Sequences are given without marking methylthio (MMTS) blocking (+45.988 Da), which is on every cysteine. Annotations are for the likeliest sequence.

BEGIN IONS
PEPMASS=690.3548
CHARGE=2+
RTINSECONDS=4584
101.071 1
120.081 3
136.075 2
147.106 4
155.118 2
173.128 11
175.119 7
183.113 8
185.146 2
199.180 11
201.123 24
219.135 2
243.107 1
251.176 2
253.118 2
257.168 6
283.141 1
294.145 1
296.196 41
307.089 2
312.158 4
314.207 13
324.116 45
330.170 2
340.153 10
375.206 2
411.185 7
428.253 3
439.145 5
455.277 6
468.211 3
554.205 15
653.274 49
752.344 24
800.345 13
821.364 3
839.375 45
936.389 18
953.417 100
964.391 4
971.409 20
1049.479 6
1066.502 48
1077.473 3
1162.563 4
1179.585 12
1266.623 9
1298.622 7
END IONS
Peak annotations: 175.119 (y1); 324.116 (y2); 439.145 (y3); 653.274 (y5); 752.344 (y6); 839.375 (y7); 953.417 (y8); 1066.502 (y9); 1179.585 (y10); 1266.623 (y11); 201.123 (b2); 314.207 (b3); 307.089 (y2-NH3); 821.364 (y7-H2O); 411.185 (y7-H2O(2+)); 936.389 (y8-NH3); 468.211 (y8-H2O(2+)); 1049.479 (y9-NH3); 1162.563 (y10-NH3); 183.113 (b2-H2O); 296.196 (b3-H2O); 173.128 (a2); 428.253 (int. SLLN)
Interpretation: LSLLNSVTLDCR
Est. probability: 99%
PTMs: only the fixed ones | Formula: C57H102N16O19S2 | Theoretical neutral mass: 1378.6949 Da | Explained intensity: 80% | Cleavages seen: 10 of 11 | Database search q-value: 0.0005 | Observed mass: 1378.695 Da | Peptide ends: one end was not made by the enzyme

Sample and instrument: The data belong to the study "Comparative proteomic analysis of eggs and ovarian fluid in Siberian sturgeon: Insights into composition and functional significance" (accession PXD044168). Species: Acipenser baerii. Protein digestion was performed with trypsin. The instrument was Orbitrap Exploris 480.